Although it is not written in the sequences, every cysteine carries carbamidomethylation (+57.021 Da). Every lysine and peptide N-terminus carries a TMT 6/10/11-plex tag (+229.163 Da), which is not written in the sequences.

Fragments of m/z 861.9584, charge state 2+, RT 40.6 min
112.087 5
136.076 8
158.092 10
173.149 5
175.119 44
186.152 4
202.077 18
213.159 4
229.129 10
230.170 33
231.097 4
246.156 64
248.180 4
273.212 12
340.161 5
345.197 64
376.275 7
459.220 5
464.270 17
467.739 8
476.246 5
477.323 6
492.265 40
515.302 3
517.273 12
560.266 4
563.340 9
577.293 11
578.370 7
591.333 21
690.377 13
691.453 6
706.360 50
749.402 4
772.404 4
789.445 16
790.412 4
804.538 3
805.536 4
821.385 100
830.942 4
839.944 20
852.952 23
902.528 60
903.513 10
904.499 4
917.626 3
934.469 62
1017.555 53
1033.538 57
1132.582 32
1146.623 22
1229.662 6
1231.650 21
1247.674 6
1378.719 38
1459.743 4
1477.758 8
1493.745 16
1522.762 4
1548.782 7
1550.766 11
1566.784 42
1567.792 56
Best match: DFVDDIVLTTEAR (prob. 0.99)
Modified residues: only the fixed ones; Bonds covered: 11 of 12; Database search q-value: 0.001; Order not fixed by the main ion series: T10-E11
Peak identities: 112.09 is Imm-R-17; 158.09 is y1-17; 175.12 is y1; 213.16 is internal-IV; 229.13 is y2-17; 230.17 is intact tag; 231.10 is internal-TE; 246.16 is y2; 345.20 is b1; 459.22 is y4-17; 464.27 is a2; 476.25 is y4; 492.27 is b2; 560.27 is y5-17; 563.34 is a3; 577.29 is y5; 591.33 is b3; 690.38 is y6; 706.36 is b4; 789.45 is y7; 821.39 is b5; 852.95 is parent-18^2; 902.53 is y8; 934.47 is b6; 1017.56 is y9; 1033.54 is b7; 1132.58 is y10; 1146.62 is b8; 1229.66 is b9-18; 1231.65 is y11; 1247.67 is b9; 1378.72 is y12; 1459.74 is b11-18; 1477.76 is b11

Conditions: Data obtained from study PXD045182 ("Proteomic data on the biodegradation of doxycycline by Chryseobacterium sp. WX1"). Derived from Chryseobacterium sp. P567. The sample: strain: WX1; material: cells; time: 24 h; medium: doxycycline degradation medium. For digestion, trypsin was used. Instrument: Orbitrap Exploris 480 (fragmentation by HCD).